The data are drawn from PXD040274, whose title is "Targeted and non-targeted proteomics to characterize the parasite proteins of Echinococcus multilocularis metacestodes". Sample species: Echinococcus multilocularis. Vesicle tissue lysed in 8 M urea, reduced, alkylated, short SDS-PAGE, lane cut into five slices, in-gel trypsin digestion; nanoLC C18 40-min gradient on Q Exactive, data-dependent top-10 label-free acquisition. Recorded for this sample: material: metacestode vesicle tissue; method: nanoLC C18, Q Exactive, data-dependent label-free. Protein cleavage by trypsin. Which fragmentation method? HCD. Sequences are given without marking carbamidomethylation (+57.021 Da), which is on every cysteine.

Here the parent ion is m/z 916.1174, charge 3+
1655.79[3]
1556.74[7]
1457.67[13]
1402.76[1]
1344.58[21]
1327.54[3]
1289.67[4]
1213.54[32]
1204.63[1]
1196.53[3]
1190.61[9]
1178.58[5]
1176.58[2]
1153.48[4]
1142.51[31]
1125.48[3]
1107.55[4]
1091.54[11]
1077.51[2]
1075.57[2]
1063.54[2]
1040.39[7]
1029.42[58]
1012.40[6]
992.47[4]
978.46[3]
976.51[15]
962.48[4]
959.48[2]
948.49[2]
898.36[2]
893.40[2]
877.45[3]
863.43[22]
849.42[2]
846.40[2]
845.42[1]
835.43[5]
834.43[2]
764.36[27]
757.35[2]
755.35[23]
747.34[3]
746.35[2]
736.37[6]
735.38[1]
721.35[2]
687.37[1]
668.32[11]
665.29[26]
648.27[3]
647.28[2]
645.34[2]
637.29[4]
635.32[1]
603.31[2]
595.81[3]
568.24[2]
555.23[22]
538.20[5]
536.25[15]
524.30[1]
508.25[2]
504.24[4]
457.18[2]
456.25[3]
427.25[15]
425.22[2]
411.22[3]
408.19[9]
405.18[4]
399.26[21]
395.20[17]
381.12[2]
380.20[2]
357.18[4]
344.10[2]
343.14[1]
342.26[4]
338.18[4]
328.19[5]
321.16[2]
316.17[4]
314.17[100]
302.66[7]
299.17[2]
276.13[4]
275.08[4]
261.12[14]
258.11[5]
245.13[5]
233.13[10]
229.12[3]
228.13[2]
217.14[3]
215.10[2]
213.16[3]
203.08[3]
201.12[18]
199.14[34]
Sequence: VVDIPYFQEVVLMAINCSLCGYR, 0.99
Modified residues: only the fixed ones | Monoisotopic mass: 2745.3329 Da | Share of listed intensity explained: 81% | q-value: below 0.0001 | Protein match: Zinc finger protein ZPR1 (EmuJ_001174200, A0A068XU65) | Location: 252-274 | Order taken from the database: Q8-E9, N16-C17, Y22-R23
Ion assignments: 199.14 b2; 201.12 internal SL; 203.08 internal MA; 213.16 internal VL; 215.10 internal VD; 217.14 internal LM-28; 228.13 internal IN; 229.12 internal DI; 233.13 internal PY-28; 245.13 internal LM; 258.11 internal QE; 261.12 internal PY; 275.08 internal NC; 276.13 internal FQ; 299.17 internal AIN; 314.17 b3; 316.17 internal LMA; 321.16 y2-17; 328.19 internal VDI; 338.18 y2; 357.18 internal QEV; 381.12 internal CGY; 395.20 y3; 399.26 a4; 405.18 internal FQE; 408.19 internal PYF; 427.25 b4; 456.25 internal QEVV; 504.24 internal FQEV; 524.30 b5; 536.25 internal PYFQ; 538.20 y4-17; 555.23 y4; 568.24 internal YFQE; 665.29 internal PYFQE; 668.32 y5; 687.37 b6; 755.35 y6; 764.36 internal PYFQEV; 834.43 b7; 1012.40 y8-17; 1029.42 y8; 1063.54 a9; 1091.54 b9; 1125.48 y9-17; 1142.51 y9; 1190.61 b10; 1196.53 y10-17; 1213.54 y10; 1289.67 b11; 1344.58 y11; 1402.76 b12; 1457.67 y12; 1556.74 y13; 1655.79 y14